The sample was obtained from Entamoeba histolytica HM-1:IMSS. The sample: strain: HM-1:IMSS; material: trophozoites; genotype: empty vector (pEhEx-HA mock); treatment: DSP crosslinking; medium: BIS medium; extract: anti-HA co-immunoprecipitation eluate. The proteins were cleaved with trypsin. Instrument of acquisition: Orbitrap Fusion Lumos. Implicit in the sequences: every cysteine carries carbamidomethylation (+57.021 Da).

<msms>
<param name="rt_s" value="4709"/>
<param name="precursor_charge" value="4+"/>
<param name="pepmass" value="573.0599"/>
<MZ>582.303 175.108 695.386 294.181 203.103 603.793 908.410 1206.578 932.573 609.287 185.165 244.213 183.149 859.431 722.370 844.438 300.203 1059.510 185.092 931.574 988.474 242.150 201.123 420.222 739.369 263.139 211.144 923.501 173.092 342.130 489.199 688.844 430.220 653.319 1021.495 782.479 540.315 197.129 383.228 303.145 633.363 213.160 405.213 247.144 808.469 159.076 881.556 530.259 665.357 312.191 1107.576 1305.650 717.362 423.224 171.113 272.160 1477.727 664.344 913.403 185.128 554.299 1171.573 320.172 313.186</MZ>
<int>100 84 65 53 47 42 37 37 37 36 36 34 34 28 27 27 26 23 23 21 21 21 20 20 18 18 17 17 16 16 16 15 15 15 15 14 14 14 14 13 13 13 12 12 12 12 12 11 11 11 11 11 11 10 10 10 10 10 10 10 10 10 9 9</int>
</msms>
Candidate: TTTGLKPITAVFAEHIADEFK (very high)
Formula: C105H165N25O32 | Calculated mass: 2288.2052 Da | Matched intensity: 50% | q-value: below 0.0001 | Neutral mass: 2288.210 Da | Order taken from the database: T3-K6, P7-I8, A17-D18, F20-K21
Annotated peaks: 294.181 y2, 423.224 y3, 609.287 y5, 722.370 y6, 859.431 y7, 430.220 y7²⁺, 988.474 y8, 1059.510 y9, 530.259 y9²⁺, 1206.578 y10, 603.793 y10²⁺, 1305.650 y11, 688.844 y12²⁺, 1477.727 y13, 739.369 y13²⁺, 844.438 y15²⁺, 203.103 b2, 405.213 y3-H2O, 185.092 b2-H2O, 175.108 a2, 159.076 internal TG, 171.113 internal GL, 173.092 internal TA, 183.149 internal PI-CO, 185.128 internal IA, 211.144 internal PI, 247.144 internal VF, 272.160 internal TGL, 312.191 internal PIT, 383.228 internal PITA